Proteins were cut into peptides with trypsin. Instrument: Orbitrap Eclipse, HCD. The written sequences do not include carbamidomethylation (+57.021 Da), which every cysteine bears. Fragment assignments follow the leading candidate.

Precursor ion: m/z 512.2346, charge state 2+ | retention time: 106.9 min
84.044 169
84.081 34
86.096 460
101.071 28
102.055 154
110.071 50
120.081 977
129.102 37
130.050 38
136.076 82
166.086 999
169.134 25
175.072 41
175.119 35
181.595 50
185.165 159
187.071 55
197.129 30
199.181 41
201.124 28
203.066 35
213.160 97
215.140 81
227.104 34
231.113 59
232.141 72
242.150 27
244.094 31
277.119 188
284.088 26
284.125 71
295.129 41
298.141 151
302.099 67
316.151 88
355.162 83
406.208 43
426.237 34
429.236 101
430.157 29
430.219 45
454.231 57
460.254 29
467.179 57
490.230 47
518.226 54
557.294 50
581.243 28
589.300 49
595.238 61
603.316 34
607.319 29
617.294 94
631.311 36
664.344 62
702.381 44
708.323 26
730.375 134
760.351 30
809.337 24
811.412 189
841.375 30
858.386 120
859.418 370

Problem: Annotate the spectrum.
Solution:
  84.044 immonium E-H2O
  86.096 immonium L/I
  101.071 immonium Q
  102.055 immonium E
  120.081 immonium F
  166.086 y1
  175.072 a2
  187.071 int(GE)
  201.124 int(SL)
  203.066 b2
  242.150 int(LQ)
  244.094 int(QD)
  277.119 y2-H2O
  284.088 int(DGE-H2O)
  295.129 y2
  298.141 b3-H2O
  302.099 int(DGE)
  316.151 b3
  429.236 b4
  430.157 int(QDGE)
  467.179 y4
  557.294 b5
  595.238 y5
  708.323 y6
  858.386 b8

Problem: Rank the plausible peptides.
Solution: DSLLQDGEF (confidence 0.99)